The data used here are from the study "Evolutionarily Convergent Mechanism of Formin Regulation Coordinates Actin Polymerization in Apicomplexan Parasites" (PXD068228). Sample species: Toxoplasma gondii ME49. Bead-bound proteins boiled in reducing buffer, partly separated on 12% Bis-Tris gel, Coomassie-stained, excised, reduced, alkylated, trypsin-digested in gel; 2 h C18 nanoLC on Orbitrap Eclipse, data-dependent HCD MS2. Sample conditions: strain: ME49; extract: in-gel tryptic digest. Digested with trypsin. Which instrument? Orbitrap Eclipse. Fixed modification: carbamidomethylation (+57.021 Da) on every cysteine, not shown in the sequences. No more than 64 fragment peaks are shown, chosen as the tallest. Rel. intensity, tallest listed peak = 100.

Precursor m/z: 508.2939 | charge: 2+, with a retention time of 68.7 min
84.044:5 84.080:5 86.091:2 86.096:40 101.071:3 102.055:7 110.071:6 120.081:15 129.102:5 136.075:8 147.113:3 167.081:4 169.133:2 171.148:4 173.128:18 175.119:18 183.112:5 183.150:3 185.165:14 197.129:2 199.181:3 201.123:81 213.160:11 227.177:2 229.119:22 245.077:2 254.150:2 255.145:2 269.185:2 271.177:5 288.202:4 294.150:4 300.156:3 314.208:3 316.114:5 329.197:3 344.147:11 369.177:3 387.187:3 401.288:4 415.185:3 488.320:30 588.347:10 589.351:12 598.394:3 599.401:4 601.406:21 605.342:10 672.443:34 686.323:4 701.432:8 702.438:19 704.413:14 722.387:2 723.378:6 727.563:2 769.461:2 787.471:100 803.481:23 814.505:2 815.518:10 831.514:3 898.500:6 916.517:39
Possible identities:
1. VEDALSILR (prob. 99%)
Mods: none; Theoretical neutral mass: 1014.5710 Da; Explained intensity: 64%; Bonds covered: 8 of 8; Protein: Chaperone clpB protein, putative (TGME49_268650, S8F0V8); Protein's organism: Toxoplasma gondii
Matched peaks:
imm. E-H2O 84.04
imm. L/I 86.10
imm. E 102.06
y1 175.12
internal-IL-CO 199.18
a2 201.12
internal-IL 227.18
b2 229.12
internal-ED 245.08
y2-NH3 271.18
y2 288.20
internal-DAL 300.16
internal-LSI 314.21
internal-EDA 316.11
b3 344.15
a4 387.19
y3 401.29
b4 415.19
y4 488.32
y5 601.41
y6 672.44
y7-H2O 769.46
y7 787.47
y8-H2O 898.50
y8 916.52
Apparently also in the isolation window: VLVVYLGPR [z=2] - b2 213.16, y3 329.20, y5 605.34, y6 704.41, y7 803.48